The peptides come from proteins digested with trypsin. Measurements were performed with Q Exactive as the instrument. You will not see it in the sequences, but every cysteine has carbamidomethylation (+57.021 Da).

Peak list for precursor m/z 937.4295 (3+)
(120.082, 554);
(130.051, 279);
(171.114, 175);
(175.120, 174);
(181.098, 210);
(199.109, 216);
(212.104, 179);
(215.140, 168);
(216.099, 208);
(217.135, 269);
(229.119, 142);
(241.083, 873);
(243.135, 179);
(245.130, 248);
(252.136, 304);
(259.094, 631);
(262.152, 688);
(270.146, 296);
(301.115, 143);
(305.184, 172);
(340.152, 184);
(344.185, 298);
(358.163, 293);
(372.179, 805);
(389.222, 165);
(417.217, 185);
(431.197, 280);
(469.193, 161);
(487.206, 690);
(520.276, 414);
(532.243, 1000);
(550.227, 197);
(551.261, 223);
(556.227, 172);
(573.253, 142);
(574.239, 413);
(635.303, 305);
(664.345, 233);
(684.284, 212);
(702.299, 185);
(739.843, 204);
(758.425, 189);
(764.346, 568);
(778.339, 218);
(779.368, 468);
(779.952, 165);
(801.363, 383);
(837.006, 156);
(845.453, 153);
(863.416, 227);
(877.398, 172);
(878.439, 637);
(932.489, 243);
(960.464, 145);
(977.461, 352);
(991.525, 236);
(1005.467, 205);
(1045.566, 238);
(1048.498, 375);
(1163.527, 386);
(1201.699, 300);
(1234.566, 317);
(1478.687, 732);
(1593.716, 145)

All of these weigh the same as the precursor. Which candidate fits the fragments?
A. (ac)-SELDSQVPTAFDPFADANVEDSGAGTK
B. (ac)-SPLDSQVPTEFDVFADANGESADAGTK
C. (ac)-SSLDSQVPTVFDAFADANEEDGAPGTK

Candidate A. Counting the matched b and y ions gives 20 for A, 2 for B and 2 for C.

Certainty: almost certain
Identified fragments: [(120.082, "F immonium"), (130.051, "b1"), (171.114, "internal PT-CO"), (181.098, "internal PT-H2O"), (199.109, "internal PT"), (215.140, "internal EL-CO"), (216.099, "internal SQ"), (217.135, "internal PF-CO"), (229.119, "internal LD"), (241.083, "b2-H2O"), (243.135, "internal EL"), (245.130, "internal PF"), (252.136, "internal PTA-H2O"), (259.094, "b2"), (270.146, "internal PTA"), (301.115, "internal DAN"), (305.184, "y3"), (340.152, "internal ELD-H2O"), (344.185, "a3"), (358.163, "internal ELD"), (372.179, "b3"), (417.217, "internal PTAF"), (431.197, "internal AFDP"), (469.193, "b4-H2O"), (487.206, "b4"), (520.276, "y6"), (532.243, "internal PTAFD"), (556.227, "b5-H2O"), (574.239, "b5"), (635.303, "y7"), (684.284, "b6-H2O"), (702.299, "b6"), (739.843, "y15^2"), (764.346, "y8"), (801.363, "b7"), (863.416, "y9"), (977.461, "y10"), (1005.467, "y20^2"), (1048.498, "y11"), (1163.527, "y12"), (1234.566, "y13"), (1478.687, "y15"), (1593.716, "y16")]